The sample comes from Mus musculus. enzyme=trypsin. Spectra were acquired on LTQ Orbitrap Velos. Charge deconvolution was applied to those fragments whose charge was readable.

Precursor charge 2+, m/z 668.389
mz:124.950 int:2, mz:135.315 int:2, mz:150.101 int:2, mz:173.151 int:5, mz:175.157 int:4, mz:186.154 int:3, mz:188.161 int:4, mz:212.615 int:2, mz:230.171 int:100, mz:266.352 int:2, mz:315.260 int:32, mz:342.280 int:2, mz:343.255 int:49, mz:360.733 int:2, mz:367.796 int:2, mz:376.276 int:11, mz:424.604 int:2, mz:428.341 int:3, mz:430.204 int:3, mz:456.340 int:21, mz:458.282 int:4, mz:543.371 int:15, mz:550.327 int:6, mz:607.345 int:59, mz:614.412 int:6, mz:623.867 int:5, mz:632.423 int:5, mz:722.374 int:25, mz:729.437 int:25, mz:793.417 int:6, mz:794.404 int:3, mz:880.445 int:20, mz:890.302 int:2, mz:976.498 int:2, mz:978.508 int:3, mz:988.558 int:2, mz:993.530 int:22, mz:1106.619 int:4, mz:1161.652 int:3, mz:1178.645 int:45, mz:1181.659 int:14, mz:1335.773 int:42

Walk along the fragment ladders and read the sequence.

Precursor m/z 668.389, charge 2+, neutral mass 1334.763 Da.

Series: y; read from: C-terminus; start: water plus a proton (19.018):
y1 376.276: +357.258 = K(+229.16)
y2 550.327: +174.051 = C(+71.04)
y3 607.345: +57.018 = G
y4 722.374: +115.029 = maybe D
y5 793.417: +71.043 = A
y6 880.445: +87.028 = S
y7 993.530: +113.085 = L/I
Gap from the last y ion to MH+: 342.24 = L/I with the terminal +229.16

b-ion series, N-terminus onward, starting at 1.007 (a proton):
b1 343.255: +342.248 = L/I with the terminal +229.16
b2 456.340: +113.085 = L/I
b3 543.371: +87.031 = S
b4 614.412: +71.041 = A
b5 729.437: +115.025 = maybe D
The whole peptide (MH+ - H2O) lies 588.32 above the last b ion, matching a stretch of undetermined residues

That gives [TMT6plex]-LLSA<115.025>GC[Propionamide]K[TMT6plex]; these steps do not settle the rest. Leu and Ile weigh the same, so both are written L.

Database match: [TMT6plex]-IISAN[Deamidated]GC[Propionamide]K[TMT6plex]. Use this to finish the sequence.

- N[Deamidated]: calculated 115.027, observed 115.025
Calculated mass 1334.763 Da; observed 1334.763 Da.

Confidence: very strong
Peak assignments: y1 376.276, y2 550.327, y3 607.345, y4 722.374, y5 793.417, y6 880.445, y7 993.530, b1 343.255, b2 456.340, b3 543.371, b4 614.412, b5 729.437, y7-NH3 976.498, a1 315.260, a2 428.341, precursor 1335.773, cleaved tag 230.171